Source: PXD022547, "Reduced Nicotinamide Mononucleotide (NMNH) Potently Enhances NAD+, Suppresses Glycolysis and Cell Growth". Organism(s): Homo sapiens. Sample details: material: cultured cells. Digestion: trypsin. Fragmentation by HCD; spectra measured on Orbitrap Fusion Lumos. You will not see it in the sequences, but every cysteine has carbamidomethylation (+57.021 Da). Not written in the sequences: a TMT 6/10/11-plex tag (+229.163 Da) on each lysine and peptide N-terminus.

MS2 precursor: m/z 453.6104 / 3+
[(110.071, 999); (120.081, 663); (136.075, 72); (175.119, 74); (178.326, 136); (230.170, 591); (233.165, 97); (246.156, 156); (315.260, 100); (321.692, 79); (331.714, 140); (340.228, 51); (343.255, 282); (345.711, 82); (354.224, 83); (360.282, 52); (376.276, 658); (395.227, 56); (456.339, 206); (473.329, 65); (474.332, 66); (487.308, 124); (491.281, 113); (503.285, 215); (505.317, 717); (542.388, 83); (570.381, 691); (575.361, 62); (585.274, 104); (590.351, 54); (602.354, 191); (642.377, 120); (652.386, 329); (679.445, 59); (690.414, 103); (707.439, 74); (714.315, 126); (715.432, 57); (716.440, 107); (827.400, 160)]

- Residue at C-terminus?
  K, lysine.

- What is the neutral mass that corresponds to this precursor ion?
  Multiplying (m/z − 1.00728) by 3 gives a neutral mass of 1357.809 Da.

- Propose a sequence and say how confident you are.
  {"LINHFEK": "99%"}

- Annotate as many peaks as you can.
  376.276 y1, 505.317 y2, 652.386 y3, 395.227 y4++, 343.255 b1, 456.339 b2, 570.381 b3, 707.439 b4, 354.224 b4++, 487.308 y2-H2O, 690.414 b4-NH3, 345.711 b4-NH3++, 315.260 a1, 542.388 a3, 679.445 a4, 110.071 imm H, 120.081 imm F, 230.170 cleaved tag

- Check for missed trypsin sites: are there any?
  There are none.

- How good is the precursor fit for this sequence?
  The computed m/z is 453.6114; the error is therefore -2.2 ppm.